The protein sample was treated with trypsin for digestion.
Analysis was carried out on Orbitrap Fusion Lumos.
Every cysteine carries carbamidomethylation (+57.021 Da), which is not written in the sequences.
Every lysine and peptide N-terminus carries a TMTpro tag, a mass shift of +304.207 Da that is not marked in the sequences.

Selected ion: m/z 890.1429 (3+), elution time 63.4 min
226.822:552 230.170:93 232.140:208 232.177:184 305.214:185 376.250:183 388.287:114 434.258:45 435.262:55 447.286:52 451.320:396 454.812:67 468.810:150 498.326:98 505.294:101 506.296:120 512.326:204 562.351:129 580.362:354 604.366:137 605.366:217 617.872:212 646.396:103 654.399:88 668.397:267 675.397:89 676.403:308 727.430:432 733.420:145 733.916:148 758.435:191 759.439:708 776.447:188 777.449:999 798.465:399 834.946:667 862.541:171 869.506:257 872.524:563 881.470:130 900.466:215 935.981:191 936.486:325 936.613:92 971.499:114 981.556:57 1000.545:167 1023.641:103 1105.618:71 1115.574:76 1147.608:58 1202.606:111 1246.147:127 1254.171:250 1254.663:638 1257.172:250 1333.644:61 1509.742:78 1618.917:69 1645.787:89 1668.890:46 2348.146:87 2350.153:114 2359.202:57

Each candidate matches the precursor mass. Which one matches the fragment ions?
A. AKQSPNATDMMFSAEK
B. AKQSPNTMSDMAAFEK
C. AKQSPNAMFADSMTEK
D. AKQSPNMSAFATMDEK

B fits best. b and y ions matched: 9 for A, 23 for B, 9 for C and 9 for D.

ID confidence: very strong
Assignments: [(834.946, "b(10)(2+)"), (727.430, "y(3)"), (798.465, "y(4)"), (451.320, "y(1)"), (580.362, "y(2)"), (936.486, "b(12)(2+) isotope"), (668.397, "b(7)(2+)"), (869.506, "y(5)"), (900.466, "b(11)(2+)"), (617.872, "b(6)(2+)"), (512.326, "b(4)(2+)"), (935.981, "b(12)(2+)"), (305.214, "intact tag"), (376.250, "b(1)"), (1000.545, "y(6)"), (468.810, "b(3)(2+)"), (733.916, "b(8)(2+)"), (562.351, "y(2)-H2O"), (971.499, "b(13)(2+)"), (1202.606, "y(8)"), (1023.641, "b(4)"), (936.613, "b(3)"), (1645.787, "y(12)"), (1115.574, "y(7)"), (1333.644, "y(9)"), (1668.890, "b(10)")]